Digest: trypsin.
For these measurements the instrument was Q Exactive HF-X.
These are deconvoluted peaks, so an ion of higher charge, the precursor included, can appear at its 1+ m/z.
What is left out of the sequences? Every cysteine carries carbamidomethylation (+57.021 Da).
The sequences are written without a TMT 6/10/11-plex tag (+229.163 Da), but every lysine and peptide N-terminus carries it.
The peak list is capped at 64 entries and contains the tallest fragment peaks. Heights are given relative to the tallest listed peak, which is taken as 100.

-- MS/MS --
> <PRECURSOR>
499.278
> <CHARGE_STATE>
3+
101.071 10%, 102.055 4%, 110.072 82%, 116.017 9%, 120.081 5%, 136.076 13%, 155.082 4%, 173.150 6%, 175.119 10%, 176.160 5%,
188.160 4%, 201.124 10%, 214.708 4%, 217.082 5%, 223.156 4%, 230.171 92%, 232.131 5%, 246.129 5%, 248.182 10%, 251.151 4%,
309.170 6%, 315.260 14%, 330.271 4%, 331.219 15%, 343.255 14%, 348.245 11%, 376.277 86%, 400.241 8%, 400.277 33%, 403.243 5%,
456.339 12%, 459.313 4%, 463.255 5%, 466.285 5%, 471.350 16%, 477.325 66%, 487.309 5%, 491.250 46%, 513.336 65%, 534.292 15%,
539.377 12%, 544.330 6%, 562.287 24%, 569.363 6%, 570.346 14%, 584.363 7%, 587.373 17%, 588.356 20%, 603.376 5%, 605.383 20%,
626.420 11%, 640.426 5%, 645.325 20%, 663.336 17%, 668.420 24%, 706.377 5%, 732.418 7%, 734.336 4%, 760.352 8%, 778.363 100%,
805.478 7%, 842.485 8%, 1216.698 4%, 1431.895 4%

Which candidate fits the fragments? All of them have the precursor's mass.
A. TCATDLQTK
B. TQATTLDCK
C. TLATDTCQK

(A)

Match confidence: 99%
Matched peaks: 376.277 is y1 +K | 477.325 is y2 +T | 605.383 is y3 +Q | 331.219 is b1 +T | 491.250 is b2 +C | 562.287 is b3 +A | 663.336 is b4 +T | 778.363 is b5 +D | 459.313 is y2-H2O | 587.373 is y3-H2O | 588.356 is y3-NH3 | 645.325 is b4-H2O | 760.352 is b5-H2O | 463.255 is a2 | 534.292 is a3 | 217.082 is TD internal | 101.071 is imm(Q) | 230.171 is cleaved tag